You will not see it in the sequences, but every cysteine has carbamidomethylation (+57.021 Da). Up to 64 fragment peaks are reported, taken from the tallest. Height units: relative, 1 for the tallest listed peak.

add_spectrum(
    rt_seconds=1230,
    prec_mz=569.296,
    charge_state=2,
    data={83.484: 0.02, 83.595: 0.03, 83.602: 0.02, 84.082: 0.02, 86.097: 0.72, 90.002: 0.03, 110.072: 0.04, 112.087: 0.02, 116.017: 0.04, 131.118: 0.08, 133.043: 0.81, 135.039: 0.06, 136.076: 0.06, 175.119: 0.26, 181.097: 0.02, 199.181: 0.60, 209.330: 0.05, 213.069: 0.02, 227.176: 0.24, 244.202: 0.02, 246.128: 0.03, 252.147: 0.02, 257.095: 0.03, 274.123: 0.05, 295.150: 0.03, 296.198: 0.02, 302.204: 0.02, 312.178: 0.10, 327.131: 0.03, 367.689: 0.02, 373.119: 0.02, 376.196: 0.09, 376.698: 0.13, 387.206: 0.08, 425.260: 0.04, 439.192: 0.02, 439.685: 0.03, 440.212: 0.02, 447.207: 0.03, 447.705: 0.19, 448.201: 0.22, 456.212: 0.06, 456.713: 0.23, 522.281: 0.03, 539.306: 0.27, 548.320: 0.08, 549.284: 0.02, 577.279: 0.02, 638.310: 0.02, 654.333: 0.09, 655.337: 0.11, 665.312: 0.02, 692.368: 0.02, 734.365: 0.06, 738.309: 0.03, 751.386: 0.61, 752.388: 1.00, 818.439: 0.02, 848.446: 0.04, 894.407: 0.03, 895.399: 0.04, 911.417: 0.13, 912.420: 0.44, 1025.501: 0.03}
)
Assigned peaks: y1 = 175.119; y2 = 312.178; y3 = 425.260; y4 = 539.306; y5 = 654.333; y6 = 751.386; y6^2+ = 376.196; y7 = 911.417; y7^2+ = 456.212; b2 = 227.176; b3 = 387.206; y2-17 = 295.150; y4-17 = 522.281; y6-17 = 734.365; y7-18^2+ = 447.207; a2 = 199.181; int. LC-28 = 246.128; int. LC = 274.123; int. PDN = 327.131; int. CPD = 373.119; int. PDNL = 440.212; Imm-L/I = 86.097; Imm-H = 110.072; Imm-R-17 = 112.087; Imm-C(cam) = 133.043
Match: LLCPDNLHR (prob. 99%)
Chemical formula: C48H80N16O14S | Intensity explained: 57% | Precursor neutral mass: 1136.577 Da

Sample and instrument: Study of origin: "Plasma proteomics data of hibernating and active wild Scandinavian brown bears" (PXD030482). Sample species: Ursus arctos arctos. EDTA plasma denatured with deoxycholate, reduced, alkylated, 50K MWCO filtration, permeate trypsin digested, StageTip desalted; nanoLC (C18, 60 min gradient) Q Exactive HF, data-dependent top-20 HCD, positive mode. Experimental condition: material: blood plasma (EDTA); extract: 50K MWCO filter permeate. The peptides come from proteins digested with trypsin. The instrument was Q Exactive HF, and the fragmentation method was HCD.